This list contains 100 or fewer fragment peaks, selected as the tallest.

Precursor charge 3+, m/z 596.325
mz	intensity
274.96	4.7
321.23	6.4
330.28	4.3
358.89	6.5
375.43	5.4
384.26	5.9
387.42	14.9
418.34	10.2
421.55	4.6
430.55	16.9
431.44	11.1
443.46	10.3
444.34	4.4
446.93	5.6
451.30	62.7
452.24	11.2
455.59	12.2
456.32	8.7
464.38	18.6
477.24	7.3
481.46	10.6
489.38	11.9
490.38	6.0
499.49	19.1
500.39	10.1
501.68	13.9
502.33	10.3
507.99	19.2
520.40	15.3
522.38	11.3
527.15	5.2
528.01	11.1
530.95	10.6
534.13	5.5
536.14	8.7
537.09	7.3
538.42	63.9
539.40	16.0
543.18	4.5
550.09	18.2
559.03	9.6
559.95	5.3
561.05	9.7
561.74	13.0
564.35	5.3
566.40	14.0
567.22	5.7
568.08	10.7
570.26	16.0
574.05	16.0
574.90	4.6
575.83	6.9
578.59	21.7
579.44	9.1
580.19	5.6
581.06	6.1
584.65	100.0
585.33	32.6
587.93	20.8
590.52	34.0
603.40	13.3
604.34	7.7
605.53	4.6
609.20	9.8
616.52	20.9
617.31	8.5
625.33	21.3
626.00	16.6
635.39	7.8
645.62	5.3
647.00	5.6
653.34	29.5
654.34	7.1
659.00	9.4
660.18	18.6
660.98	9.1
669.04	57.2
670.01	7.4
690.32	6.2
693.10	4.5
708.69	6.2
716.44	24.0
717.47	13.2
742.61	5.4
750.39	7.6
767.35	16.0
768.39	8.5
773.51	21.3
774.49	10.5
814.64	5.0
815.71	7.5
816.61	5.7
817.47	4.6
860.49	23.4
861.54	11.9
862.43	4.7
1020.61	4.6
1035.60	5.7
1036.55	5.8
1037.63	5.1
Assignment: (tmtpro)-IANLGSC(cam)NDSK(tmtpro)
Assignment confidence: near certain, 99%
Elemental formula: C62[13C]14H129N17[15N]4O25S
Monoisotopic mass: 1785.9540 Da
Intensity explained: 44%
Bond coverage: 10 of 10
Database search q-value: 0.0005
From protein: Protein S100-A14 (S100A14, Q9HCY8)
Protein positions: 68-78
Fragment matches: 387.42 b5++ | 418.34 b1 | 451.30 y1 | 452.24 y1 M+1 | 464.38 y5++ | 489.38 b2 | 507.99 y6++ | 536.14 y7++ | 538.42 y2 | 539.40 y2 M+1 | 585.33 b3-H2O | 590.52 precursor-H2O+++ | 603.40 b3 | 625.33 b9++ | 635.39 y3-H2O | 653.34 y3 | 654.34 y3 M+1 | 669.04 b10++ | 716.44 b4 | 717.47 b4 M+1 | 750.39 y4-NH3 | 767.35 y4 | 768.39 y4 M+1 | 773.51 b5 | 774.49 b5 M+1 | 860.49 b6 | 861.54 b6 M+1 | 1020.61 b7

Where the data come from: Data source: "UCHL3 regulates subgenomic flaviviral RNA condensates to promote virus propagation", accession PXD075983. Taxon: Homo sapiens. Experimental condition: strain: HEK293; material: streptavidin pulldown of cell lysate; extract: biotinylated proteins (BASU proximity labelling, streptavidin enrichment); mixed conditions: ZIKV sfRNA-BoxB or control RNA motif, Zika virus or mock infection. Digestion was done with trypsin. Mass spectrometer Q Exactive HF, fragmentation CID. Expect fragment mass errors of up to 0.5 m/z.